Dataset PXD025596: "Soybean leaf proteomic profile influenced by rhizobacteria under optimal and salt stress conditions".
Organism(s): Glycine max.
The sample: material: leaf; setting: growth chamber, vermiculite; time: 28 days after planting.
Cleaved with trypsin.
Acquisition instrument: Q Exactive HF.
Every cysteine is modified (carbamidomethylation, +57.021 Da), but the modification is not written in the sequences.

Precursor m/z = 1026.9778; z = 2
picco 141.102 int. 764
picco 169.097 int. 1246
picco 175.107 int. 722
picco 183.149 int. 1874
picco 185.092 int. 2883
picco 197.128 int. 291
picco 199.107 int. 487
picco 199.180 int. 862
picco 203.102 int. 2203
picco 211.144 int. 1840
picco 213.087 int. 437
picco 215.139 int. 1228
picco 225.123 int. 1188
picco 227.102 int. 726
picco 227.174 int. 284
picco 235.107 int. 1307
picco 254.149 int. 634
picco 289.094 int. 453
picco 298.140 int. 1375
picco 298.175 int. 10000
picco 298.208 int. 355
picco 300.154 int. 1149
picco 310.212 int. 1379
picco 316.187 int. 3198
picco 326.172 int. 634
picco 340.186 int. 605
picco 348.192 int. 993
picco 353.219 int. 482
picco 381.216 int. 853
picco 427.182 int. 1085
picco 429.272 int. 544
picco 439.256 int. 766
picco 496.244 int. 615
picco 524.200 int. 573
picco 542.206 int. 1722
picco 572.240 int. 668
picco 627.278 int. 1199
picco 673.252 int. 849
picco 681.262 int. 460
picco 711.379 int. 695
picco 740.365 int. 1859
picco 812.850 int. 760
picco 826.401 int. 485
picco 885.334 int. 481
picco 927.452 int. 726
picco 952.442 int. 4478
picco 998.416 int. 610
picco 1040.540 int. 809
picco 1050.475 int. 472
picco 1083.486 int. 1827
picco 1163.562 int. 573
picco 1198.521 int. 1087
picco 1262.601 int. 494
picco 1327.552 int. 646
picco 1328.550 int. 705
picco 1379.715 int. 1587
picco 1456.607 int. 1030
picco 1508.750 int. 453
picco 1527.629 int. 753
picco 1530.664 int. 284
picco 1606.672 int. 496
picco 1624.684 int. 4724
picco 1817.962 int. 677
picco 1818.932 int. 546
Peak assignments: 141.102 = internal PA-CO, 169.097 = internal PA, 175.107 = a2, 183.149 = internal LP-CO, 185.092 = b2-H2O, 197.128 = internal TI-H2O, 199.180 = internal IL-CO, 203.102 = b2, 211.144 = internal LP, 213.087 = internal PD, 215.139 = internal TI, 227.174 = internal IL, 298.140 = internal PAE, 298.175 = b3-H2O, 316.187 = b3, 326.172 = internal PDI, 381.216 = y3, 427.182 = internal PAEE, 429.272 = b4, 496.244 = y4, 542.206 = internal PAEED, 572.240 = internal PDIMD, 627.278 = y5, 673.252 = internal PAEEDM, 740.365 = y6, 812.850 = y14 2+, 952.442 = y8, 1083.486 = y9, 1198.521 = y10, 1327.552 = y11, 1328.550 = y11 13C, 1456.607 = y12, 1527.629 = y13, 1606.672 = y14-H2O, 1624.684 = y14
Matches: {"TTILPAEEDMPDIMDSFK": "secure"}
Formula: C89H141N19O32S2
Theoretical neutral mass: 2051.9431 Da
Intensity explained: 73%
Bond coverage: 13 of 17
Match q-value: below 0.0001
Probable co-eluting peptide: YAIICQENGLVPIVEPEILTDGAHDIAK, 3+, precursor 1026.87. Ions: 235.107 = b2, 348.192 = b3, 711.379 = y7, 826.401 = y8, 927.452 = y9, 1040.540 = y10, 1379.715 = y13, 1508.750 = y14, 1817.962 = y17